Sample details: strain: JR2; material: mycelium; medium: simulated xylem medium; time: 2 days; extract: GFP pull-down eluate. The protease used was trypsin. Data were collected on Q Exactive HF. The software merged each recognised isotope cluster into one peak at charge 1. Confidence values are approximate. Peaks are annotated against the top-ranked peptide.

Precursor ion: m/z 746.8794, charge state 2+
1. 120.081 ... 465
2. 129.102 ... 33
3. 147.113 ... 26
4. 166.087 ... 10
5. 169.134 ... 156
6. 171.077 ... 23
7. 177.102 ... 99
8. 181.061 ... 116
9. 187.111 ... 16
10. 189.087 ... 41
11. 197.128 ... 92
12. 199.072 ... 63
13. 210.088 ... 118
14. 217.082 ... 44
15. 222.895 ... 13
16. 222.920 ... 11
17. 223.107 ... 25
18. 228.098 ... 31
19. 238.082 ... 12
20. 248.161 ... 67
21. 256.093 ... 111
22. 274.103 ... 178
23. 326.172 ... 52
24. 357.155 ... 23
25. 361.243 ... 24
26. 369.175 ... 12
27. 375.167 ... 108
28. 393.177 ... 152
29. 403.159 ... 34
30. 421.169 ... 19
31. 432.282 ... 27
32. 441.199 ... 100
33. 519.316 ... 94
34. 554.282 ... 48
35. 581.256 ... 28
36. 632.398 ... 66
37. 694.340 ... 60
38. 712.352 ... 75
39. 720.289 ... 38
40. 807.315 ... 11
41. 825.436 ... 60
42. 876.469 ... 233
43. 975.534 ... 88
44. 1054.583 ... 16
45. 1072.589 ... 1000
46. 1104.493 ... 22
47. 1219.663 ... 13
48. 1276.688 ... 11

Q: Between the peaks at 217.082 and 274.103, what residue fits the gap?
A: Observed difference: 57.021. Matching residue: glycine (G). Residue mass: 57.021.

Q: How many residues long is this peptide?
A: Number of residues: 14.

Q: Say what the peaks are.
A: 147.113 = y1, 248.161 = y2, 361.243 = y3, 432.282 = y4, 519.316 = y5, 632.398 = y6, 876.469 = y8, 975.534 = y9, 1072.589 = y10, 1219.663 = y11, 1276.688 = y12, 217.082 = b2, 274.103 = b3, 421.169 = b4, 129.102 = y1-H2O, 1054.583 = y10-H2O, 199.072 = b2-H2O, 256.093 = b3-H2O, 403.159 = b4-H2O, 189.087 = a2, 393.177 = a4, 169.134 = internal PV-CO, 197.128 = internal PV, 326.172 = internal PVE, 441.199 = internal PVED, 554.282 = internal PVEDI, 120.081 = Imm-F

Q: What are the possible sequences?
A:
* ESGFPVEDISAITK, 99%

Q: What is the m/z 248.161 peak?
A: Identity of m/z 248.161: y2 - the last 2 residues (TK), charge 1+.